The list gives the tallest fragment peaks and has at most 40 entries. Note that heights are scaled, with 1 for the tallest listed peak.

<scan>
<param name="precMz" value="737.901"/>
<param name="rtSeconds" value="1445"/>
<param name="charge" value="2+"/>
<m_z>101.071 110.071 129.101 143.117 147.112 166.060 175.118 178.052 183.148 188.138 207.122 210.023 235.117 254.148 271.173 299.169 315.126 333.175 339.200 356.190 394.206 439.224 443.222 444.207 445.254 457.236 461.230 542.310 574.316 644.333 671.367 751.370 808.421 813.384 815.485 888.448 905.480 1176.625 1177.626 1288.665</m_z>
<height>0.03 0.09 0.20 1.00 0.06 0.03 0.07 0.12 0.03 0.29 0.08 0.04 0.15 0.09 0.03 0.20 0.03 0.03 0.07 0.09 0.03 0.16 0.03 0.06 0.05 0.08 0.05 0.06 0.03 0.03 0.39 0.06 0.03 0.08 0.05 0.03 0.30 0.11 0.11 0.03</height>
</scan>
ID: (+57.02)-IQGTIPHPIQGEK
Probability correct: 0.75
Runners-up: other 0.25
Precursor neutral mass: 1473.787 Da
Marked peaks: 101.071 imm. Q | 110.071 imm. H | 129.101 y1-H2O+ | 143.117 a1+ | 147.112 y1+ | 207.122 int(PH-CO) | 235.117 int(PH) | 271.173 a2+ | 299.169 b2+ | 315.126 int(QGE) | 333.175 y3+ | 339.200 int(PIQ) | 356.190 b3+ | 394.206 b7-NH3++ | 439.224 b4-H2O+ | 443.222 y4-H2O+ | 444.207 y4-NH3+ | 445.254 int(IPHP) | 457.236 b4+ | 461.230 y4+ | 574.316 y5+ | 644.333 y12-NH3++ | 671.367 y6+ | 808.421 y7+ | 888.448 y8-NH3+ | 905.480 y8+ | 1176.625 y11+ | 1177.626 y11+ isotope

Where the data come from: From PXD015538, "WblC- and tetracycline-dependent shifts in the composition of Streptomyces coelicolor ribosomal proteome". The origin of the sample is Streptomyces coelicolor A3(2). The protease here was trypsin. Note that the data were acquired on Q Exactive with HCD fragmentation.